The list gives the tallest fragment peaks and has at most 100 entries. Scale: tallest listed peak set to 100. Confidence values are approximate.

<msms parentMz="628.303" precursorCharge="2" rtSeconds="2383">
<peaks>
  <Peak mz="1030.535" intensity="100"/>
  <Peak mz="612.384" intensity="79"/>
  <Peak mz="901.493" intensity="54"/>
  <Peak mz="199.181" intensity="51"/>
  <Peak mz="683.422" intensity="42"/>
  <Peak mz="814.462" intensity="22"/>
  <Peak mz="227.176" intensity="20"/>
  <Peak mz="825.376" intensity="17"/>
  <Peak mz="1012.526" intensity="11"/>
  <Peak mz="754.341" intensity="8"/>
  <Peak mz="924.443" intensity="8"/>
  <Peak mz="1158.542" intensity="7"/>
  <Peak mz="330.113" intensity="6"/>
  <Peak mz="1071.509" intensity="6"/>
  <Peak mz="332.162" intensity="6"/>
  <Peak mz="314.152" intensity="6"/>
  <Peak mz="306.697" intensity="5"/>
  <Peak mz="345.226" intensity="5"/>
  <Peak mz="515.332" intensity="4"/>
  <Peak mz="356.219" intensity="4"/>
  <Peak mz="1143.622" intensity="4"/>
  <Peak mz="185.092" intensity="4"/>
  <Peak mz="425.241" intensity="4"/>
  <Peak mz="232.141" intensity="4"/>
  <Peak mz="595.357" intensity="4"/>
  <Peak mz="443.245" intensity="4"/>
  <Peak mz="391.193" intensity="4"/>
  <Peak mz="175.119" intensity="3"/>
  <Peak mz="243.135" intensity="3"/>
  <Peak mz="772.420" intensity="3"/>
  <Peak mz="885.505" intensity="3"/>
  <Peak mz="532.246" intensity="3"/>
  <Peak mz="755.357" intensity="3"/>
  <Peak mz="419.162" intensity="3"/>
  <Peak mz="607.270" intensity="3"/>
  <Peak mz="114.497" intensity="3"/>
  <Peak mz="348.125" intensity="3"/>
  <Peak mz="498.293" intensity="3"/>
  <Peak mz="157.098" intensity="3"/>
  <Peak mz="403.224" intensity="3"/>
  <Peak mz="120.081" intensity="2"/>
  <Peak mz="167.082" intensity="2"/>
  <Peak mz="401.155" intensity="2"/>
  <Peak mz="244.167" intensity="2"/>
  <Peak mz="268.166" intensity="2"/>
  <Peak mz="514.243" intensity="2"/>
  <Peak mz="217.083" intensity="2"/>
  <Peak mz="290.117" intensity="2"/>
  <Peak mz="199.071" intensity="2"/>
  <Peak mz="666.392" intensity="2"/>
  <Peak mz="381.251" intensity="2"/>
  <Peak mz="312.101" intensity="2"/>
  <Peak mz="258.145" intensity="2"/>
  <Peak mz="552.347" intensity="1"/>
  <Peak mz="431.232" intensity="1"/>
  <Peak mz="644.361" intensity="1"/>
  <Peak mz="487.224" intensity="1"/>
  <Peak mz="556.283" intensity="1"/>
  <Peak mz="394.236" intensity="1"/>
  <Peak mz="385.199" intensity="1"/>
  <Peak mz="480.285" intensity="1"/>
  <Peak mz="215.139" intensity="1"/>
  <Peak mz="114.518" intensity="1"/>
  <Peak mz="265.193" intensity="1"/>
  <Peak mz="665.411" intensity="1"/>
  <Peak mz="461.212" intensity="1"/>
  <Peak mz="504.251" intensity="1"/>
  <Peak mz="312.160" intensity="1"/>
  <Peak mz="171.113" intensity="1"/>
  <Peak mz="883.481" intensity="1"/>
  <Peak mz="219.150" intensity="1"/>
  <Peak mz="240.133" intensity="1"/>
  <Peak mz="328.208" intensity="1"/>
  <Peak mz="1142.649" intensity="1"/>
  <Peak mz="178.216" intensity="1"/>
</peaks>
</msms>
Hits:
#1 PSFVAFTDSER: strong
Chemical formula: C56H82N14O19
Calculated monoisotopic mass: 1254.5881 Da
Cleavages seen: 8 of 10
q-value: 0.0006
Observed mass: 1254.591 Da
Residues the ladder does not order: T7-D8, S9-E10
Fragment ions:
175.119 → y1
391.193 → y3
607.270 → y5
754.341 → y6
825.376 → y7
924.443 → y8
1071.509 → y9
1158.542 → y10
185.092 → b2
332.162 → b3
431.232 → b4
167.082 → b2-H2O
314.152 → b3-H2O
157.098 → a2
120.081 → imm F

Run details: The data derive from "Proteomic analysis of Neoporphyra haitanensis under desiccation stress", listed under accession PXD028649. The sample was prepared from Pyropia haitanensis. Sample details: material: thalli; treatment: desiccation to 5% relative water content. The proteins had been digested by trypsin. Data were collected with HCD fragmentation on Orbitrap Fusion Lumos.